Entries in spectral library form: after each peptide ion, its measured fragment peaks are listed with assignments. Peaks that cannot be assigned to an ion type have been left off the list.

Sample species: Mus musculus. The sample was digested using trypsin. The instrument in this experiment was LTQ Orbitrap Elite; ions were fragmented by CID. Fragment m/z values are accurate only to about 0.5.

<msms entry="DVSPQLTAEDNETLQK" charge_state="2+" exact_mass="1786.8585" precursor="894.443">
<peak_mz>489.44 640.52 732.60 741.62 830.56 847.57 976.72 1047.72 1130.69 1148.80 1149.89 1261.79</peak_mz>
<RelativeIntensity>20 38 28 15 12 20 31 100 13 96 34 34</RelativeIntensity>
<assignment>"y4" "b6" "y6" "b7" "y7-NH3" "y7" "y8" "y9" "y10-H2O" "y10" "y10 iso1" "y11"</assignment>
</msms>
Confidence: strong